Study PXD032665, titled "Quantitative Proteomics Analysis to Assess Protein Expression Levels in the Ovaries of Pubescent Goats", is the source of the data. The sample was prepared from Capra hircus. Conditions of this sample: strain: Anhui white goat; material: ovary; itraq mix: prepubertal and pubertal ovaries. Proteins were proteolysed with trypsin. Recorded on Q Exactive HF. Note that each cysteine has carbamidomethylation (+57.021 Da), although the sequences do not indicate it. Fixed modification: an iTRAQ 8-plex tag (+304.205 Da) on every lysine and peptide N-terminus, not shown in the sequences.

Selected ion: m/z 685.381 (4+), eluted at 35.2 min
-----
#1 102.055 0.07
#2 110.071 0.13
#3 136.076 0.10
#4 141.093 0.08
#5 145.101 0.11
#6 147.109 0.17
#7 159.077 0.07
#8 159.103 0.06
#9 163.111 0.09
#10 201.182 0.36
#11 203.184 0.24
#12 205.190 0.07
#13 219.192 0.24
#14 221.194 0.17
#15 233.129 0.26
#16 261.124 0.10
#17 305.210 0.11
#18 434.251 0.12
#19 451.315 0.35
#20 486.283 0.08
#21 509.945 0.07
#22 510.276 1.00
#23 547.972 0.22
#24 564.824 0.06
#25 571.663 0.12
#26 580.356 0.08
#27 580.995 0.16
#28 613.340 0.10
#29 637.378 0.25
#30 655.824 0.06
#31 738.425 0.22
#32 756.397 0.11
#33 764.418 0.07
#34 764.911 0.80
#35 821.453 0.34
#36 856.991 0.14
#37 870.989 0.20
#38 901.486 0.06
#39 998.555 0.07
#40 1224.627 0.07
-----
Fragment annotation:
ion	m/z
y1	451.315
y2	580.356
y3	637.378
y4	738.425
y5	901.486
b1	434.251
b4(2+)	564.824
b7(2+)	764.911
b7(3+)	510.276
b8(2+)	821.453
b8(3+)	547.972
b9(2+)	870.989
b9(3+)	580.995
b10(3+)	613.340
b7-NH3(2+)	756.397
int(TG)	159.077
int(PY-CO)	233.129
int(PY)	261.124
E immonium	102.055
Y immonium	136.076
cleaved tag	305.210
Assignment: EFKDREDLVPYTGEK
Reliability: 99%
Monoisotopic mass: 2737.5055 Da
Share of listed intensity explained: 67%
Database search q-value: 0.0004
Observed mass: 2737.495 Da